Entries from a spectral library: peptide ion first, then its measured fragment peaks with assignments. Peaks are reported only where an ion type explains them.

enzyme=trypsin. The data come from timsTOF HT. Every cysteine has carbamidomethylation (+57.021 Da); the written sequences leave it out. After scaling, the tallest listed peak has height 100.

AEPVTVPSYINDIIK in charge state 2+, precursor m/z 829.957
280.165, 3.8 "int PVT-H2O" / 298.139, 1.9 "b3" / 298.174, 5.0 "int PVT" /
348.153, 2.3 "int PSY" / 397.205, 2.3 "b4" / 397.246, 10.4 "int PVTV" /
480.247, 7.3 "b5-H2O" / 498.261, 8.1 "b5" / 531.796, 2.8 "y9^2+" /
569.329, 1.8 "a6" / 579.317, 25.2 "b6-H2O" / 597.325, 22.6 "b6" /
602.352, 2.3 "y5" / 794.432, 1.7 "y14^2+" / 878.496, 1.8 "y7" /
965.536, 1.8 "y8" / 1062.583, 87.6 "y9" / 1161.650, 7.2 "y10" /
1262.700, 16.9 "y11" / 1440.820, 4.5 "y13-H2O" / 1458.828, 100.0 "y13"
Certainty: secure

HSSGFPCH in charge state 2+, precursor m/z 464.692
316.109, 18.9 "y2" / 369.156, 18.9 "b4" / 413.165, 70.5 "y3" /
488.225, 16.3 "a5" / 498.209, 27.9 "b5-H2O" / 516.218, 76.3 "b5" /
560.236, 33.5 "y4" / 595.264, 16.5 "b6-H2O" / 613.280, 18.7 "b6" /
704.283, 87.5 "y6" / 745.307, 23.3 "a7" / 755.300, 24.5 "b7-H2O" /
773.302, 66.7 "b7" / 791.314, 100.0 "y7"
Certainty: secure

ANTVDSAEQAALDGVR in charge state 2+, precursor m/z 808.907
269.128, 9.7 "b3-H2O" / 287.135, 26.6 "b3" / 331.208, 23.8 "y3" /
358.209, 12.3 "a4" / 368.192, 36.0 "b4-H2O" / 386.201, 8.2 "b4" /
446.238, 44.9 "y4" / 483.221, 13.0 "b5-H2O" / 484.202, 6.6 "b5-NH3" /
501.234, 23.6 "b5" / 559.318, 63.2 "y5" / 570.254, 7.7 "b6-H2O" /
571.235, 13.2 "b6-NH3" / 588.264, 6.0 "b6" / 630.356, 68.2 "y6" /
641.287, 6.4 "b7-H2O" / 642.276, 7.0 "b7-NH3" / 659.296, 18.3 "b7" /
665.843, 5.8 "y13^2+" / 701.396, 64.1 "y7" / 707.356, 6.5 "y14-H2O^2+" /
770.329, 12.7 "b8-H2O" / 788.339, 16.8 "b8" / 799.889, 25.1 "prec-H2O^2+" /
800.392, 37.7 "prec-NH3^2+" / 811.442, 6.2 "y8-H2O" / 829.454, 33.3 "y8" /
916.395, 8.0 "b9" / 958.496, 60.7 "y9" / 970.421, 7.0 "b10-NH3" /
987.435, 11.5 "b10" / 1029.530, 23.9 "y10" / 1040.448, 6.3 "b11-H2O" /
1116.560, 35.0 "y11" / 1231.591, 70.0 "y12" / 1312.642, 9.3 "y13-H2O" /
1330.656, 7.4 "y13" / 1431.715, 23.1 "y14" / 1527.743, 5.8 "y15-H2O" /
1616.792, 100.0 "prec"
Certainty: probable

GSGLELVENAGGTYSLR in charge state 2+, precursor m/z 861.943
300.157, 7.1 "int GLE" / 375.232, 10.3 "y3" / 444.207, 16.9 "b5" /
557.293, 26.8 "b6" / 638.352, 15.7 "b7-H2O" / 656.366, 19.9 "b7" /
696.368, 10.2 "y6" / 753.385, 31.7 "y7" / 785.411, 8.6 "b8" /
853.422, 14.9 "prec-NH3^2+" / 899.444, 5.3 "b9" / 938.457, 27.2 "y9" /
970.487, 8.4 "b10" / 1067.501, 25.6 "y10" / 1166.579, 19.9 "y11" /
1722.872, 100.0 "prec"
Certainty: secure